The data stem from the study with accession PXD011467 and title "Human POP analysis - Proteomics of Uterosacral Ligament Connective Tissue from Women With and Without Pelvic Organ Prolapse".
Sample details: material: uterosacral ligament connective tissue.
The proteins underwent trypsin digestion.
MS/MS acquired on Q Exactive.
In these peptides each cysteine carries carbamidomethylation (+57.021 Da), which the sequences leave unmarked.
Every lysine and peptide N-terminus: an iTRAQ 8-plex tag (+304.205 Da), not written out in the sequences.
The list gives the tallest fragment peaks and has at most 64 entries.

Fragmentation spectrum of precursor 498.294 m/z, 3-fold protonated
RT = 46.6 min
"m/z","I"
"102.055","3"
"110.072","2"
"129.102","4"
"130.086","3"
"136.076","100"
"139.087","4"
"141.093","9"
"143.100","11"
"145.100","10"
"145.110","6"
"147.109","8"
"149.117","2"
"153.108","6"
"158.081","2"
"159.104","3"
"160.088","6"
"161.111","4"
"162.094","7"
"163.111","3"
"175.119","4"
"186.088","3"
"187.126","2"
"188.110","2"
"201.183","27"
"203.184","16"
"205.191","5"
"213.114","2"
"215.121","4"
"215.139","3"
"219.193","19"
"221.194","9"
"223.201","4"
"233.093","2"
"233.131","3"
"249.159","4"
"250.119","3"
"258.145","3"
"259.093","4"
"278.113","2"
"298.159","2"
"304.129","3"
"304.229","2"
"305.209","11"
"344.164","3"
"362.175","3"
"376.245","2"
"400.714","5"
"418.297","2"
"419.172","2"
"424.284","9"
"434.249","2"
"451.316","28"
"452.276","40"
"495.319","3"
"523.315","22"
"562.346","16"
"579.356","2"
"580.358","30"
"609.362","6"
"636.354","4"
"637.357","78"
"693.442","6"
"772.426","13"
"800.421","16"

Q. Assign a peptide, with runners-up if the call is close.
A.
1. FANYIEK - 0.90

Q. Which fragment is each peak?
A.
Imm-E: 102.055
Imm-Y: 136.076
internal AN: 186.088
internal NY-CO: 250.119
internal NY: 278.113
intact tag: 305.209
a1: 424.284
y1: 451.316
b1: 452.276
a2: 495.319
b2: 523.315
y2-H2O: 562.346
y2: 580.358
a3: 609.362
b3: 637.357
y3: 693.442
a4: 772.426
b4: 800.421

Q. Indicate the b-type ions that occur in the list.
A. b1, b2, b3 and b4.